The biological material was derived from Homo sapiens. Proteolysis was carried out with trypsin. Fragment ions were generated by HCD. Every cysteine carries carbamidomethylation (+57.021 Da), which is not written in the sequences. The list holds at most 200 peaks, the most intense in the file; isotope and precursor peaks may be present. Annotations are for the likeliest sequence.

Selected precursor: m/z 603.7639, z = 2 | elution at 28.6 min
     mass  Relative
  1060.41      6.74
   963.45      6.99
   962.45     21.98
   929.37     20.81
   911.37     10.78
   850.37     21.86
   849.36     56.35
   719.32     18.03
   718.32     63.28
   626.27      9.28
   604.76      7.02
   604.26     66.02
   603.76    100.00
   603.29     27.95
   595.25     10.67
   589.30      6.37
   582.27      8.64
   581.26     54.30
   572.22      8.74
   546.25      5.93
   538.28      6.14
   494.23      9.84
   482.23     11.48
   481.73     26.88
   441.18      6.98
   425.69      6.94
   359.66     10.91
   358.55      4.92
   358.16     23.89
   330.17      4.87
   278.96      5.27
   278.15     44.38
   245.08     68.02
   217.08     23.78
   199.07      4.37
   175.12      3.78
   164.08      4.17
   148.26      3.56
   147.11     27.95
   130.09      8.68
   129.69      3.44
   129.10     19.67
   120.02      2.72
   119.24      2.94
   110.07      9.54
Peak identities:
- 147.11: y1 +K
- 278.15: y2 +M
- 494.23: y4 +SE
- 581.26: y5 +S
- 718.32: y6 +H
- 359.66: y6^2+
- 849.36: y7 +M
- 962.45: y8 +I
- 481.73: y8^2+
- 546.25: y9^2+ +E
- 245.08: b2 +N[+0.9840]E
- 358.16: b3 +I
- 626.27: b5 +MH
- 929.37: b8 +SSE
- 1060.41: b9 +M
- 129.10: y1-H2O
- 130.09: y1-NH3
- 217.08: a2
- 330.17: a3
- 595.25: prec-NH3^2+
- 603.76: prec^2+
- 441.18: HSSE internal
- 110.07: imm H
- 482.23: y8^2+ 13C
- 582.27: y5 13C
- 604.26: prec^2+ 13C
- 604.76: prec^2+ 13C2
- 719.32: y6 13C
- 850.37: y7 13C
- 963.45: y8 13C
Best candidate: N[+0.9840]EIMHSSEMK
Match probability: 0.99
Mods: deamidation on N1; Formula: C48H79N13O19S2; Calculated mass: 1205.5057 Da; Intensity explained: 88%; Bond coverage: 8 of 9; Measured neutral mass: 1205.513 Da; Order not shown by the fragments: S7-E8